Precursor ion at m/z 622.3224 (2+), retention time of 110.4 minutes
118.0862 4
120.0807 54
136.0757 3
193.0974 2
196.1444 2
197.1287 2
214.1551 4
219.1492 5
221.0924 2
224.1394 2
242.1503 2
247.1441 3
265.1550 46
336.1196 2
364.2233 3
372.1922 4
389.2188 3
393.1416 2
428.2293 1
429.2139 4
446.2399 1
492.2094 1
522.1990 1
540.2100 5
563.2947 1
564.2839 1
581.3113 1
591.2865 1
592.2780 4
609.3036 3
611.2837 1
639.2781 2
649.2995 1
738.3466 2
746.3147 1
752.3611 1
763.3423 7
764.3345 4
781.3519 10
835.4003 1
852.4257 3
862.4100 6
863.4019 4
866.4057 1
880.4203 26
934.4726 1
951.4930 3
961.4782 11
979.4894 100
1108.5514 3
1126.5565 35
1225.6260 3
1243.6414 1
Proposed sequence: QLFGYGDVVFV 99%
Formula: C61H86N12O16; Calculated monoisotopic mass: 1242.6285 Da; Mass error: +1.4 ppm; Explained intensity: 91%; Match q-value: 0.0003; Precursor neutral mass: 1242.630 Da
Fragment assignments: 118.09 [y(1)] | 120.08 [immonium F] | 136.08 [immonium Y] | 193.10 [int(GY-CO)] | 214.16 [a(2)] | 221.09 [int(GY)] | 224.14 [b(2)-H2O] | 242.15 [b(2)] | 247.14 [y(2)-H2O] | 265.16 [y(2)] | 336.12 [int(YGD)] | 364.22 [y(3)] | 372.19 [b(3)-NH3] | 389.22 [b(3)] | 393.14 [int(GYGD)] | 428.23 [b(4)-H2O] | 429.21 [b(4)-NH3] | 446.24 [b(4)] | 581.31 [a(5)] | 592.28 [b(5)-NH3] | 609.30 [b(5)] | 649.30 [b(6)-NH3] | 763.34 [b(7)-H2O] | 781.35 [b(7)] | 852.43 [a(8)] | 862.41 [b(8)-H2O] | 863.40 [b(8)-NH3] | 880.42 [b(8)] | 951.49 [a(9)] | 961.48 [b(9)-H2O] | 979.49 [b(9)] | 1108.55 [b(10)-H2O] | 1126.56 [b(10)] | 1243.64 [precursor]

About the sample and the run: Biological source: Homo sapiens. The sample: run type: fraction series; strain: SK-N-MC expressing HLA-A*02:01; material: cells; health: Ewing sarcoma; treatment: untreated; extract: HLA class I peptides (bb7.2 immunoprecipitation); fraction: 3. No protease was added before measurement. Instrument = Orbitrap Fusion.